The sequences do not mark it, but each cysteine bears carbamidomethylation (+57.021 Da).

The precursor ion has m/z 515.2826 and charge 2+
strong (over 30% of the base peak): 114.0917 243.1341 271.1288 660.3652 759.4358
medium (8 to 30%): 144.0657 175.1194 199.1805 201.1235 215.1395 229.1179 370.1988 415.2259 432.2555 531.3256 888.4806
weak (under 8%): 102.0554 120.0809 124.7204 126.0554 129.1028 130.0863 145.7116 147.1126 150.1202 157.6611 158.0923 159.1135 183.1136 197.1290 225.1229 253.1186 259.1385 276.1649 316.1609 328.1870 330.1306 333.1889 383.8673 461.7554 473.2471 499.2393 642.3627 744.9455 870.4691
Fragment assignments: 175.1194 y1 +R, 276.1649 y2 +T, 333.1889 y3 +G, 432.2555 y4 +V, 531.3256 y5 +V, 660.3652 y6 +E, 759.4358 y7 +V, 888.4806 y8 +E, 271.1288 b2 +(+42.01)-VE, 370.1988 b3 +V, 499.2393 b4 +E, 158.0923 y1-NH3, 259.1385 y2-NH3, 316.1609 y3-NH3, 415.2259 y4-NH3, 642.3627 y6-H2O, 870.4691 y8-H2O, 253.1186 b2-H2O, 114.0917 a1, 243.1341 a2, 201.1235 internal EV-CO, 229.1179 internal EV, 328.1870 internal VEV, 102.0554 immonium E
What it could be:
  (+42.01)-VEVEVVGTR: 0.85
Error: +0.4 ppm
Matched intensity: 82%
Protein: OmpA family protein (H16_A0788, Q0KDI6)
Position in protein: 206-214
Species: Cupriavidus necator
Order not shown by the fragments: none

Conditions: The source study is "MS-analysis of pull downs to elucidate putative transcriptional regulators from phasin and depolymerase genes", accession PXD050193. Organism of origin: Cupriavidus necator H16. Sample conditions: strain: Re2058/pCB113 (derived from H16); material: promoter pull-down eluate from crude protein extract; medium: mineral salts medium with canola oil and urea; treatment: promoter DNA pull-down. Proteolysis: trypsin. MS/MS acquired on Q Exactive HF. The peak lists were processed by MaxQuant, which moves fragments of known charge to their 1+ m/z.